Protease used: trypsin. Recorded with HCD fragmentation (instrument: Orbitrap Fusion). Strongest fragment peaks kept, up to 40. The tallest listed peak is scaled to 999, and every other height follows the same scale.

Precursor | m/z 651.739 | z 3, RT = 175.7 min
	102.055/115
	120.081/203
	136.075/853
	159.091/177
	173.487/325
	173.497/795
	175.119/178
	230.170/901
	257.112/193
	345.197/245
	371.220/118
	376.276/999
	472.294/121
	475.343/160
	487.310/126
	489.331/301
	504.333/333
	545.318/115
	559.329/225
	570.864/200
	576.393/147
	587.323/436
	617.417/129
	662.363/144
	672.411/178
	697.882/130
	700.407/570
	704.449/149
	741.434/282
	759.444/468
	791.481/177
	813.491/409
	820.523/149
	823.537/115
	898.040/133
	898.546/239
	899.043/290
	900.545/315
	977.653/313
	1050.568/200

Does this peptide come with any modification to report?
Yes, it has a TMT 6/10/11-plex tag on the N-terminus, a TMT 6/10/11-plex tag on K9 and a TMT 6/10/11-plex tag on K10.

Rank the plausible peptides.
(+229.16)-DLELLYPFK(+229.16)K(+229.16)
Confidence: very strong, 99%

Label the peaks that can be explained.
376.276	y1
977.653	y4
489.331	y4++
570.864	y5++
345.197	b1
587.323	b3
700.407	b4
813.491	b5
559.329	a3
672.411	a4
102.055	immonium E
120.081	immonium F
136.075	immonium Y
230.170	whole tag

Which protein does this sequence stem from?
Epoxide hydrolase 1 (EPHX1, P79381), residues 278 to 287 (other genes whose proteins hold it: 20).

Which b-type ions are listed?
b1, b3, b4 and b5.

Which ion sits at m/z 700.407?
m/z 700.407 is b4: the first 4 residues (DLEL), charge 1+.

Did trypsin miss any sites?
The count is 1, after K9.